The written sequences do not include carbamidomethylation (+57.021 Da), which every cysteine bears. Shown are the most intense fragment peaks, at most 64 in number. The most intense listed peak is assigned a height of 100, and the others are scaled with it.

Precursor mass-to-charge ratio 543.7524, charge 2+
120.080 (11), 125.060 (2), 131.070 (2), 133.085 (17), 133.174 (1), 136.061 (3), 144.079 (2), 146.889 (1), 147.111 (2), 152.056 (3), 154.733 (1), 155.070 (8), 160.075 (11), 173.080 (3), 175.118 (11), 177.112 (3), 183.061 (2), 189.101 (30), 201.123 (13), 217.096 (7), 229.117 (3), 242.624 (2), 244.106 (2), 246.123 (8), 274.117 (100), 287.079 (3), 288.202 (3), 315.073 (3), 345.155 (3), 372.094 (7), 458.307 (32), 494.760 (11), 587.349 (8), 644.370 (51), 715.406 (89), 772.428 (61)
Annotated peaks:
120.080,F immonium
175.118,y1
217.096,b2-H3PO4
274.117,b3-H3PO4
287.079,a2
288.202,y2
315.073,b2
345.155,b4-H3PO4
372.094,b3
458.307,y4
494.760,prec-H3PO4++
587.349,y5
644.370,y6
715.406,y7
772.428,y8
Candidate: S[Phospho]FGAGEGLLR (99%)
Modifications: phosphorylation on S1
Monoisotopic mass: 1085.4907 Da
Mass error: -0.4 ppm
Matched intensity: 77%
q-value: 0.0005

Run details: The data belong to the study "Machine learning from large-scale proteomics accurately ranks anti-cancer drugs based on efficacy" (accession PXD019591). Sample species: Homo sapiens. Enzymatic digestion was performed using trypsin. Data acquired on Q Exactive Plus.